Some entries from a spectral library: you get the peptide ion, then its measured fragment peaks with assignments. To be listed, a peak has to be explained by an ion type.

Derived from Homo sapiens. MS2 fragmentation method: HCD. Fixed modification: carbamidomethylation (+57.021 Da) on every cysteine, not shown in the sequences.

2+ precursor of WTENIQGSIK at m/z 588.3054
84.045|0.067 [E-H2O immonium] 84.081|0.137 [K-NH3 immonium] 86.097|0.718 [L/I immonium] 101.071|0.044 [Q immonium] 102.055|0.049 [E immonium] 129.102|0.246 [y1-H2O]
130.086|0.123 [y1-NH3] 147.112|0.233 [y1] 159.091|1.000 [W immonium] 242.150|0.063 [int(IQ)] 260.138|0.155 [a2] 260.196|0.064 [y2]
270.123|0.057 [b2-H2O] 288.134|0.108 [b2] 347.228|0.051 [y3] 386.239|0.043 [y4-H2O] 404.248|0.256 [y4] 514.195|0.131 [b4-NH3]
514.295|0.066 [y5-H2O] 515.281|0.142 [y5-NH3] 532.309|0.201 [y5] 579.788|0.053 [precursor-NH3++] 645.393|0.102 [y6] 759.432|0.211 [y7]
871.450|0.056 [y8-NH3] 888.475|0.337 [y8] 989.525|0.277 [y9]
Posterior probability: 0.99

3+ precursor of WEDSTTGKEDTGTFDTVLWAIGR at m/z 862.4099
183.112|0.056 [int(TV-H2O)] 201.123|0.075 [int(TV)] 217.081|0.060 [int(DT)] 232.140|0.224 [y2] 288.134|0.094 [a2] 300.171|0.053 [int(LW)]
316.127|0.186 [b2] 345.223|0.196 [y3] 416.260|0.486 [y4] 431.153|0.066 [b3] 518.192|0.066 [b4] 589.311|0.060 [y10++]
602.338|1.000 [y5] 695.794|0.075 [b13-H2O++] 715.424|0.984 [y6] 814.487|0.350 [y7] 915.542|0.363 [y8] 1030.573|0.440 [y9]
1135.549|0.184 [y21++] 1177.634|0.222 [y10]
Posterior probability: 0.99